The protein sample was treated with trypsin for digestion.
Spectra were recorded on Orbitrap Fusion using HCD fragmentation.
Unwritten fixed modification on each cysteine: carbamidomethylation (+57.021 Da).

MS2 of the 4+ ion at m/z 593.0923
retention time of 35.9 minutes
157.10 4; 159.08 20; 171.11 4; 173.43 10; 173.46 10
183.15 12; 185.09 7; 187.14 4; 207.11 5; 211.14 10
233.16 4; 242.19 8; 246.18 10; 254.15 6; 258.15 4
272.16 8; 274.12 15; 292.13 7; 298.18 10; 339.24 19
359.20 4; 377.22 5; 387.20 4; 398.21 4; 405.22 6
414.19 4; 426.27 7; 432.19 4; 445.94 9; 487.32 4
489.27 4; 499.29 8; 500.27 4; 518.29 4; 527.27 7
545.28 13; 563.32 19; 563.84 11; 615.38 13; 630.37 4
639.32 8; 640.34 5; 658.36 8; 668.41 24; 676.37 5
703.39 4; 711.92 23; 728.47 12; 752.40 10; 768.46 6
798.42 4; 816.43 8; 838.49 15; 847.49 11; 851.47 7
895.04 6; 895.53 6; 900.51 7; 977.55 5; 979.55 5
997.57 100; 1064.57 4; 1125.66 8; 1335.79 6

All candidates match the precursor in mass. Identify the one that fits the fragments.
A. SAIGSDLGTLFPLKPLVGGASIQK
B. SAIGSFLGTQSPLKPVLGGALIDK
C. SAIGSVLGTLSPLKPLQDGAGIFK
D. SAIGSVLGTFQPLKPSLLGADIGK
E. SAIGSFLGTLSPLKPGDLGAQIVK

The answer is E, SAIGSFLGTLSPLKPGDLGAQIVK. Match counts for b and y ions: 2 for A, 5 for B, 2 for C, 2 for D and 17 for E.

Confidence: 0.99
Fragment ions: 246.18 = y2+; 487.32 = y4+; 615.38 = y6+; 728.47 = y7+; 900.51 = y9+; 997.57 = y10+; 499.29 = y10++; 1125.66 = y11+; 1335.79 = y13+; 668.41 = y13++; 445.94 = y13+++; 711.92 = y14++; 768.46 = y15++; 847.49 = y17++; 159.08 = b2+; 272.16 = b3+; 676.37 = b7+; 979.55 = y10-H2O+; 838.49 = y17-H2O++; 895.04 = y18-H2O++; 895.53 = y18-NH3++; 254.15 = b3-H2O+; 398.21 = b5-H2O+; 545.28 = b6-H2O+; 658.36 = b7-H2O+; 816.43 = b9-H2O+; 157.10 = int(SP-CO); 171.11 = int(IG); 183.15 = int(PL-CO); 185.09 = int(SP); 211.14 = int(PL); 242.19 = int(LK); 258.15 = int(IGS); 274.12 = int(GSF-H2O); 292.13 = int(GSF); 298.18 = int(LSP); 339.24 = int(PLK); 405.22 = int(IGSF); 426.27 = int(SPLK)